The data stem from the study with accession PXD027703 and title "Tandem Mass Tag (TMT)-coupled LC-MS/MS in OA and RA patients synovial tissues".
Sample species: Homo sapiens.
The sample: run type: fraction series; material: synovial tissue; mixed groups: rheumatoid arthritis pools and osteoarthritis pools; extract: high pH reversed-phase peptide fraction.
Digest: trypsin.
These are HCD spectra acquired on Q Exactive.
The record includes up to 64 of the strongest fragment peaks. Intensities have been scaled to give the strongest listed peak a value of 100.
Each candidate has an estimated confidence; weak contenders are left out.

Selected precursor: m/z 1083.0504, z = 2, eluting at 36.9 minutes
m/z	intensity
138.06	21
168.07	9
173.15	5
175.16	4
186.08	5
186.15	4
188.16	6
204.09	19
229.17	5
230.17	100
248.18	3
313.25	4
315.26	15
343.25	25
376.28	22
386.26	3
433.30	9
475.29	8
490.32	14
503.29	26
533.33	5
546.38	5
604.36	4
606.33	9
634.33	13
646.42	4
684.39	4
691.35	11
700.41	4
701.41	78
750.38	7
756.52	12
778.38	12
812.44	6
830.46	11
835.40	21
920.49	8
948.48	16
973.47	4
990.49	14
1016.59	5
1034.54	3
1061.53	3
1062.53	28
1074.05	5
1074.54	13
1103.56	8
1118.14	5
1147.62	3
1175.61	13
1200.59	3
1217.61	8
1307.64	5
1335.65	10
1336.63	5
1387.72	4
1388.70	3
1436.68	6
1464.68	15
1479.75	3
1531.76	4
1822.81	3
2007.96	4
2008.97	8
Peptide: [+229.1629]-LC[+57.0215]MGSGLNLC[+57.0215]EPNNK[+229.1629] (confidence 99%)
Formula: C84[13C]8H155N23[15N]2O28S3
Precursor error: +0.8 ppm
Share of listed intensity explained: 77%
Bonds covered: 14 of 14
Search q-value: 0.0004
From protein: Serotransferrin (TF, P02787)
Position in protein: 516-530
Species: Homo sapiens
Observed mass: 2164.086 Da
What each peak is:
230.17 tag ion
315.26 a1
343.25 b1
376.28 y1
475.29 a2
490.32 y2
503.29 b2
604.36 y3
606.33 a3
634.33 b3
684.39 y4-NH3
691.35 b4
701.41 y4
750.38 a5
778.38 b5
812.44 y5-H2O
830.46 y5
835.40 b6
920.49 a7
948.48 b7
973.47 y6-NH3
990.49 y6
1034.54 a8
1062.53 b8
1074.05 precursor-H2O(2+)
1074.54 precursor-NH3(2+)
1103.56 y7
1147.62 a9
1175.61 b9
1200.59 y8-NH3
1217.61 y8
1307.64 a10
1335.65 b10
1387.72 y10
1436.68 a11
1464.68 b11